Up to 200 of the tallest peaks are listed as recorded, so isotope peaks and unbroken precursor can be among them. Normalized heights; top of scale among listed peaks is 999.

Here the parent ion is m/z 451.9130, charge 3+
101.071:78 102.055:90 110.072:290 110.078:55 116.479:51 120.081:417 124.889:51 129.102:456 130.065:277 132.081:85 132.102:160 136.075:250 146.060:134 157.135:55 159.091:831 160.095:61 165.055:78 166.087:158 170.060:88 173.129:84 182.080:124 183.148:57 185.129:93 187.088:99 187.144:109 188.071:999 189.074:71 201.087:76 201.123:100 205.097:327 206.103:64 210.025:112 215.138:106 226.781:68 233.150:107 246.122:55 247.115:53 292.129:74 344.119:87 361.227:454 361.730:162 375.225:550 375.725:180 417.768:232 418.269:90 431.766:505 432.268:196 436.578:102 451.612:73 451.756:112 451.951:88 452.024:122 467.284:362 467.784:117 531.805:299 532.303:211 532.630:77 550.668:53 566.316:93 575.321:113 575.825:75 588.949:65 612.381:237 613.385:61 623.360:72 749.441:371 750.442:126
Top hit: LTRLQHLAESW
Est. probability: 99%
PTMs: none | Monoisotopic mass: 1352.7201 Da | Backbone bonds with an ion: 7 of 10 | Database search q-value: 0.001 | Species: Homo sapiens | Precursor neutral mass: 1352.717 Da | Residues the ladder does not order: L1-T2, R3-Q5
Peak labels: imm(W) 159.091 | b6^2 375.225 | b7^2 431.766 | b6 749.441 | b8^2 467.284 | y1 205.097 | b9^2 531.805 | imm(H) 110.072 | b5 612.381 | b9^2 isotope 532.303 | b7^2 isotope 432.268 | b6^2 isotope 375.725 | b6 isotope 750.442 | b8^2 isotope 467.784 | b10^2 575.321 | a2 187.144 | b2 215.138 | y1-18 187.088 | internal LA 185.129 | b10-18^2 566.316 | imm(E) 102.055 | imm(Q) 101.071 | internal AE 201.087 | b10^2 isotope 575.825 | y2 292.129 | y1 isotope 206.103 | imm(W) isotope 160.095 | b5 isotope 613.385 | internal LA-28 157.135

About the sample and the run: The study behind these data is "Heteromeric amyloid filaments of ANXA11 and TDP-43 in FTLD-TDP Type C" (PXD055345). Material from Homo sapiens was analysed. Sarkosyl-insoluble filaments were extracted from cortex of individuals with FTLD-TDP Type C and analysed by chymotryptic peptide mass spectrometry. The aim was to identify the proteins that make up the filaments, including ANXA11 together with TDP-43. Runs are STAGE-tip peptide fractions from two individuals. Sample conditions: material: prefrontal cortex, sarkosyl-insoluble filament extract; clinical group: FTLD-TDP type C; extract: sarkosyl-insoluble, chymotrypsin digest; fraction: 1. Protein cleavage by chymotrypsin. Which instrument and fragmentation? Q Exactive Plus and HCD.